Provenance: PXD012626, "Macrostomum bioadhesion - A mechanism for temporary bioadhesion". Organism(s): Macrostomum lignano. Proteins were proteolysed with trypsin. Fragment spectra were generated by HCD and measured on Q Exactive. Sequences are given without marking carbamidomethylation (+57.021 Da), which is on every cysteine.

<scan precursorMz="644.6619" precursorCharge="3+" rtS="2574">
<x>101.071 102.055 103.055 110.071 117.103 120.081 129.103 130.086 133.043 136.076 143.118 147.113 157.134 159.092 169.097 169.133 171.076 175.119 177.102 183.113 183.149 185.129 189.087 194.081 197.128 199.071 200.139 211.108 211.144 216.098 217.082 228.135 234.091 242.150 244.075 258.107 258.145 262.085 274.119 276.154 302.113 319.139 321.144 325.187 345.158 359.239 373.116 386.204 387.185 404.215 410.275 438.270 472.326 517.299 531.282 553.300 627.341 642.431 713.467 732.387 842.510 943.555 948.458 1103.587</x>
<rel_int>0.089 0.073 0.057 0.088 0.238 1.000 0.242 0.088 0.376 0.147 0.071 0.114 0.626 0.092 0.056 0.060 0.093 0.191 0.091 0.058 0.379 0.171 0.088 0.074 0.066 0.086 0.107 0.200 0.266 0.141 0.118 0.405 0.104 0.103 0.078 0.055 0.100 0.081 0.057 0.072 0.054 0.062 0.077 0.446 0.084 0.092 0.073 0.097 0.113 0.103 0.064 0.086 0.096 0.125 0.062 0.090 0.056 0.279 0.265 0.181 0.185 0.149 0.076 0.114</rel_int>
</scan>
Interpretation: VQPLNIDGFSESQLQEK
Reliability: secure, 99%
Mods: none
Calculated monoisotopic mass: 1930.9636 Da
Backbone bonds with an ion: 9 of 16
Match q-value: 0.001
Precursor neutral mass: 1930.964 Da
Order not shown by the fragments: V1-Q2, N5-F9, S10-E11, S12-Q13
What each peak is: imm(Q) = 101.071, imm(E) = 102.055, imm(F) = 120.081, y1-H2O = 129.103, y1-NH3 = 130.086, y1 = 147.113, a2 = 200.139, b2-NH3 = 211.108, b2 = 228.135, y2-H2O = 258.145, y2 = 276.154, b3 = 325.187, y3-H2O = 386.204, y3-NH3 = 387.185, y3 = 404.215, a4 = 410.275, b4 = 438.270, y4 = 517.299, internal PLNID = 553.300, y5-H2O = 627.341, y6 = 732.387, y8 = 948.458